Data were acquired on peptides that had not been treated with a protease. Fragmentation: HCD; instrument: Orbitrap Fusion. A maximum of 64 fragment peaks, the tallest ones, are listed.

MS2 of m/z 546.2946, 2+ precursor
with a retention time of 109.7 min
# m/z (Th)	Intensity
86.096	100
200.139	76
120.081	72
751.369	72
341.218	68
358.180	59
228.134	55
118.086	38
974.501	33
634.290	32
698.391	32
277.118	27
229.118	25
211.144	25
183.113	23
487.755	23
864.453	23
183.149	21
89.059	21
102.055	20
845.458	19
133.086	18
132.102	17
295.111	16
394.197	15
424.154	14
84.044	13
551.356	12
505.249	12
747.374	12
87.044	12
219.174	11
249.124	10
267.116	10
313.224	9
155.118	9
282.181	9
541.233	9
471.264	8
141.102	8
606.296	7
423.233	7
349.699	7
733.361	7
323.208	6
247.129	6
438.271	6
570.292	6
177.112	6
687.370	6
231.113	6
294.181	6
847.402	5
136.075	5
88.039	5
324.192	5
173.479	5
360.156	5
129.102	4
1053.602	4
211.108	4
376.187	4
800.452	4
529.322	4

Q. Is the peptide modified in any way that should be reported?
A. Yes, this peptide has oxidation on M6.

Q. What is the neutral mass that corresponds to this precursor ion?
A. In daltons, 1090.575, from (m/z − 1.00728) × 2.

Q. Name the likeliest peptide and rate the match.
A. NLLPIM(ox)FEV, probability 0.99

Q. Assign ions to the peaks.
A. 118.086 = y(1); 247.129 = y(2); 394.197 = y(3); 541.233 = y(4); 751.369 = y(6); 864.453 = y(7); 228.134 = b(2); 341.218 = b(3); 438.271 = b(4); 551.356 = b(5); 698.391 = b(6); 845.458 = b(7); 974.501 = b(8); 229.118 = y(2)-H2O; 376.187 = y(3)-H2O; 687.370 = y(6)-CH4SO; 733.361 = y(6)-H2O; 800.452 = y(7)-CH4SO; 211.108 = b(2)-NH3; 323.208 = b(3)-H2O; 324.192 = b(3)-NH3; 200.139 = a(2); 313.224 = a(3); 183.149 = LP-CO internal; 211.144 = LP internal; 249.124 = FE-CO internal; 267.116 = M(ox)F-CO internal; 277.118 = FE internal; 295.111 = M(ox)F internal; 358.180 = PIM(ox) internal; 424.154 = M(ox)FE internal; 471.264 = LPIM(ox) internal; 505.249 = PIM(ox)F internal; 634.290 = PIM(ox)FE internal; 84.044 = immonium E-H2O; 86.096 = immonium L/I; 102.055 = immonium E; 120.081 = immonium F

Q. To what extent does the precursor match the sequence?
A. From the calculated m/z, 546.2939, an error of +1.3 ppm follows.

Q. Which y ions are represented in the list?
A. y1, y2, y3, y4, y6 and y7.

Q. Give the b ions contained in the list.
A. b2, b3, b4, b5, b6, b7 and b8.